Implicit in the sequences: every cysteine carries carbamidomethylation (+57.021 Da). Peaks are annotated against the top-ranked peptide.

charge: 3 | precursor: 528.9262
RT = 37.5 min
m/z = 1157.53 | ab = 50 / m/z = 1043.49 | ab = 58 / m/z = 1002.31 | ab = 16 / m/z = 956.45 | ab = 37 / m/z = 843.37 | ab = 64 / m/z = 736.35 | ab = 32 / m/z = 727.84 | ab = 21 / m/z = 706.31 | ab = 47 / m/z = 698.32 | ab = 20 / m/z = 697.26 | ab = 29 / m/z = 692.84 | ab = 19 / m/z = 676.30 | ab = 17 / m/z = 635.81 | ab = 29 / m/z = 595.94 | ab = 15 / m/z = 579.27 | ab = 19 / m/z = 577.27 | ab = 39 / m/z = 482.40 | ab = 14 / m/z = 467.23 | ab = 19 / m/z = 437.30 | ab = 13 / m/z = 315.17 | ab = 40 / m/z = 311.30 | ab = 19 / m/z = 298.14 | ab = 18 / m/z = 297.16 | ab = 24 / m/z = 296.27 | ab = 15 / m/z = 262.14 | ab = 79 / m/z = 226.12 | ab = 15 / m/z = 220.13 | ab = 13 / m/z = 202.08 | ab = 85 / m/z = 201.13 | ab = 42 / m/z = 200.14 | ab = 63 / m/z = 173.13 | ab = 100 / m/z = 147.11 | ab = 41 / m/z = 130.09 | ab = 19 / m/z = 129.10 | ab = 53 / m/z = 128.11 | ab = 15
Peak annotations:
129.10  y1-18
130.09  y1-17
147.11  y1
173.13  a2
201.13  b2
202.08  internal SN
262.14  y2
297.16  b3-18
298.14  b3-17
315.17  b3
467.23  internal SLHE
577.27  y4
579.27  y9(2+)
635.81  y10(2+)
692.84  y11(2+)
706.31  y5
727.84  y12-17(2+)
736.35  y12(2+)
843.37  y6
956.45  y7
1043.49  y8
1157.53  y9
Best hit: LSNLNSLHEWEDK (0.99)
PTMs: none
Calculated mass: 1583.7580 Da
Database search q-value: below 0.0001
Observed mass: 1583.757 Da
Residues the ladder does not order: W10-E11

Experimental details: The peptides come from proteins digested with trypsin. Mass spectrometer Orbitrap Exploris 480, fragmentation HCD.